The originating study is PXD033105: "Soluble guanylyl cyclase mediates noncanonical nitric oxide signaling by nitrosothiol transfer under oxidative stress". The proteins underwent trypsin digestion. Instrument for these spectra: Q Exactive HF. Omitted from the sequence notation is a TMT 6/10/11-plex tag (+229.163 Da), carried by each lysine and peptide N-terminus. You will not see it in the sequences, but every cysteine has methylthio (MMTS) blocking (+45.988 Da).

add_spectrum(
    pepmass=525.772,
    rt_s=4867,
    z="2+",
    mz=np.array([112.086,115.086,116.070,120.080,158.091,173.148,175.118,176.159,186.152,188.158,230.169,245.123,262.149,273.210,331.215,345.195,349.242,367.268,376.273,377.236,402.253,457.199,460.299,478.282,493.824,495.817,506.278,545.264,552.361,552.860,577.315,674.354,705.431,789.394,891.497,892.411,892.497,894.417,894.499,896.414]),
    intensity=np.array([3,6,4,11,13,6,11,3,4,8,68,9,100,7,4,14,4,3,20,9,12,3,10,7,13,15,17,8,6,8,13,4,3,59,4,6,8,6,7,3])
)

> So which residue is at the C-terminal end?
The residue is arginine (R).

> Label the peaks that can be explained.
* 175.118 = y1
* 262.149 = y2
* 545.264 = y5
* 377.236 = b1
* 506.278 = b2
* 577.315 = b3
* 789.394 = b5
* 158.091 = y1-NH3
* 245.123 = y2-NH3
* 457.199 = y4-NH3
* 349.242 = a1
* 478.282 = a2
* 112.086 = imm R-NH3
* 120.080 = imm F
* 230.169 = whole tag

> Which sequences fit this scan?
{"FEAPDSR": 0.95}

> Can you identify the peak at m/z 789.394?
m/z 789.394 is due to b5, that is, the first 5 residues (FEAPD), charge 1+.

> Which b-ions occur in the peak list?
b1, b2, b3 and b5.

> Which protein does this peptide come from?
Protein KTI12 homolog (Kti12, Q5I0L7, Rattus norvegicus), residues 212 to 218.

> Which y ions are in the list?
y1, y2 and y5.